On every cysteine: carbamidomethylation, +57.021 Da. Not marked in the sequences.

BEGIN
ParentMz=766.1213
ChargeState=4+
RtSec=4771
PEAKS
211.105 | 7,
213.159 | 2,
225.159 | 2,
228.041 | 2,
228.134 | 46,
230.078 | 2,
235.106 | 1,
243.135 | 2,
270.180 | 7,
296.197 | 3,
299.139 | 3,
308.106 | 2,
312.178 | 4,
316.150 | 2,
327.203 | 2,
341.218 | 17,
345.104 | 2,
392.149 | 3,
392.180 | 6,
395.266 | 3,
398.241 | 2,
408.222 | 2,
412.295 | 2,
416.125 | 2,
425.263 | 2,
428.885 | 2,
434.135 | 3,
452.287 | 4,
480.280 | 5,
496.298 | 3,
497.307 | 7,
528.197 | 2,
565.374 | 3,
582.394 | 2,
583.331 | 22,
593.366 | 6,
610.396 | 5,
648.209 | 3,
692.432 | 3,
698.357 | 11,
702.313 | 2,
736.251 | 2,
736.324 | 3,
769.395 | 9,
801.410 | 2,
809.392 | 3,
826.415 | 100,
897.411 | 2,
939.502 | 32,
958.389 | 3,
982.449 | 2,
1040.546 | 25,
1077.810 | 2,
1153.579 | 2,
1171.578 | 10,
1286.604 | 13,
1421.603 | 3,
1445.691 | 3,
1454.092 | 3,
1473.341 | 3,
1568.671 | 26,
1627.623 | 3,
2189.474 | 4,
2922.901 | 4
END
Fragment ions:
312.18 → y2
425.26 → y3
496.30 → y4
583.33 → y5
698.36 → y6
769.40 → y7
826.42 → y8
939.50 → y9
1040.55 → y10
1171.58 → y11
1286.60 → y12
228.13 → b2
341.22 → b3
497.31 → b5
610.40 → b6
809.39 → y8-NH3
1153.58 → y11-H2O
211.11 → b2-NH3
480.28 → b5-NH3
593.37 → b6-NH3
692.43 → b7-NH3
582.39 → a6
213.16 → int(IV)
230.08 → int(DN)
270.18 → int(IVG)
308.11 → int(FC)
316.15 → int(SID)
327.20 → int(NIV)
345.10 → int(DND)
434.14 → int(CGTD)
Call: LNIVGLVGSIDNDFCGTDMTIGADSALHR
Match probability: 98%
Modifications: only the fixed ones
Share of listed intensity explained: 76%
Cleavages seen: 15 of 28
Observed mass: 3060.456 Da
Stretches of unproven order: L1-N2, V4-G5, V7-T17, H28-R29

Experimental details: Organism of origin: Schistosoma mansoni. Experimental condition: material: esophageal fragment; time: adult, 45 days after mouse infection. enzyme=trypsin.